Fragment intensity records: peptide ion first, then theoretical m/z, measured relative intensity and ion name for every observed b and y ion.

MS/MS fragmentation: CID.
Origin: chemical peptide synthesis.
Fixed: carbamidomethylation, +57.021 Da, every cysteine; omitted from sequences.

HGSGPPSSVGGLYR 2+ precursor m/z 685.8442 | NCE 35
195.0876 (11) [b2]
282.1197 (9) [b3]
338.1823 (4) [y2]
339.1411 (15) [b4]
436.1939 (4) [b5]
508.2878 (8) [y4]
516.7773 (26) [y10++]
517.2567 (11) [b12++]
533.2466 (2) [b6]
545.2880 (9) [y11++]
565.3093 (28) [y5]
617.3148 (17) [y13++]
620.2787 (4) [b7]
664.3777 (9) [y6]
707.3107 (4) [b8]
751.4097 (9) [y7]
806.3792 (9) [b9]
838.4418 (8) [y8]
863.4006 (4) [b10]
920.4221 (4) [b11]
935.4945 (30) [y9]
1032.5472 (66) [y10]
1033.5061 (28) [b12]
1089.5687 (77) [y11]
1176.6007 (100) [y12]
1196.5695 (9) [b13]
1233.6222 (47) [y13]

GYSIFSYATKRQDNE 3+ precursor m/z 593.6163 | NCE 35
221.0921 (11) [b2]
308.1241 (5) [b3]
421.2082 (4) [b4]
445.7200 (3) [y7++]
481.2385 (3) [y8++]
562.7702 (3) [y9++]
568.2766 (3) [b5]
606.2862 (12) [y10++]
661.2900 (5) [y5]
679.8204 (82) [y11++]
736.3624 (18) [y12++]
759.3728 (7) [b13++]
779.8784 (100) [y13++]
816.3943 (15) [b14++]

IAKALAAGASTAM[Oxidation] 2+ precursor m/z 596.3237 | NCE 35
185.1284 (2) [b2]
237.0903 (16) [y2]
313.2234 (9) [b3]
338.1380 (12) [y3]
384.2605 (19) [b4]
425.1701 (40) [y4]
478.2822 (7) [b11++]
496.2072 (21) [y5]
497.3446 (75) [b5]
504.2632 (20) [y11++]
513.8007 (4) [b12++]
539.7817 (9) [y12++]
553.2286 (96) [y6]
568.3817 (80) [b6]
624.2657 (84) [y7]
639.4188 (100) [b7]
695.3029 (95) [y8]
696.4403 (44) [b8]
767.4774 (86) [b9]
808.3869 (11) [y9]
854.5094 (24) [b10]
879.4241 (19) [y10]
955.5571 (19) [b11]
1007.5190 (12) [y11]
1026.5942 (62) [b12]
1078.5562 (4) [y12]

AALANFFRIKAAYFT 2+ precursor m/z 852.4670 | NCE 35
256.1656 (6) [b3]
267.1339 (4) [y2]
327.2027 (6) [b4]
430.1973 (5) [y3]
441.2456 (5) [b5]
446.2454 (2) [b8++]
501.2344 (2) [y4]
558.8137 (3) [y9++]
566.8349 (6) [b10++]
572.2715 (10) [y5]
588.3140 (11) [b6]
602.3535 (28) [b11++]
632.3478 (1) [y10++]
637.8720 (37) [b12++]
689.3693 (8) [y11++]
700.3665 (20) [y6]
719.4037 (33) [b13++]
724.8879 (14) [y12++]
735.3824 (7) [b7]
781.4299 (16) [y13++]
792.9379 (51) [b14++]
813.4505 (12) [y7]
816.9485 (3) [y14++]
891.4835 (46) [b8]
969.5516 (14) [y8]
1004.5676 (85) [b9]
1116.6200 (20) [y9]
1132.6626 (100) [b10]
1203.6997 (36) [b11]
1263.6885 (10) [y10]
1274.7368 (41) [b12]
1377.7313 (11) [y11]
1437.8002 (7) [b13]
1448.7686 (5) [y12]

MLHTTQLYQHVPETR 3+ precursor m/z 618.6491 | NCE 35
245.1318 (4) [b2]
276.1666 (35) [y2]
292.6467 (2) [b5++]
356.6760 (2) [b6++]
369.6983 (9) [y6++]
382.1907 (17) [b3]
413.2180 (4) [b7++]
433.7276 (4) [y7++]
483.2384 (11) [b4]
494.7497 (2) [b8++]
502.2620 (100) [y4]
515.2593 (13) [y8++]
558.7789 (7) [b9++]
571.8013 (7) [y9++]
584.2861 (4) [b5]
601.3304 (87) [y5]
627.3084 (17) [b10++]
635.8306 (2) [y10++]
676.8427 (57) [b11++]
686.3544 (28) [y11++]
712.3447 (4) [b6]
736.8782 (89) [y12++]
738.3893 (52) [y6]
789.8903 (48) [b13++]
805.4077 (61) [y13++]
825.4287 (13) [b7]
840.4141 (4) [b14++]
861.9497 (9) [y14++]
866.4479 (9) [y7]
988.4921 (4) [b8]
1116.5507 (7) [b9]